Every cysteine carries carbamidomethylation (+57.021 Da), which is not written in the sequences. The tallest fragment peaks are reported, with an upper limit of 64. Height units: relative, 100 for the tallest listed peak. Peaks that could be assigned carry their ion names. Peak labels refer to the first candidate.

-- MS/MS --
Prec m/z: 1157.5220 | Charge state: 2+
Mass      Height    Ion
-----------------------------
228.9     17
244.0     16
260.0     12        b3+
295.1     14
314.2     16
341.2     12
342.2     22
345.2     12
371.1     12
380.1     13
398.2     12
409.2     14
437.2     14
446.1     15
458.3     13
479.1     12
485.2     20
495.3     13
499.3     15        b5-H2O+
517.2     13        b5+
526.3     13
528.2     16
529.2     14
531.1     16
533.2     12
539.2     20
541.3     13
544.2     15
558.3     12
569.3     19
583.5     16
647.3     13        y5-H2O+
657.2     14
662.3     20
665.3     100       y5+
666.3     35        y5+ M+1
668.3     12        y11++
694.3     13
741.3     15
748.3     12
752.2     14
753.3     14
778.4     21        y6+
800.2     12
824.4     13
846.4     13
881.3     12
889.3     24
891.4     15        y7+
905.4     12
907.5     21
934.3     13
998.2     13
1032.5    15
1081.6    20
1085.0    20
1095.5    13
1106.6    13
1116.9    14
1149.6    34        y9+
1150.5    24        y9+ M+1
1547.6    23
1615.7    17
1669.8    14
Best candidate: GSDAWWEM(ox)SVEELLPETYR (confidence 90%)
Formula: C103H148N24O35S | Calculated mass: 2313.0260 Da | Mass error: +1.5 ppm | Matched intensity: 27% | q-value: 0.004 | From protein: Isoleucine--tRNA ligase (ileS, Q10YK7) | Location: 511-529 | Protein's organism: Trichodesmium erythraeum | Observed mass: 2313.029 Da

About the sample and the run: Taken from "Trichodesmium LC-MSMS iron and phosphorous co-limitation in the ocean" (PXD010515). Organism of origin: Trichodesmium erythraeum IMS101. Recorded for this sample: strain: IMS101. The proteins were cleaved with trypsin. Data acquired on Orbitrap Fusion. Fragment tolerance: 0.5 m/z.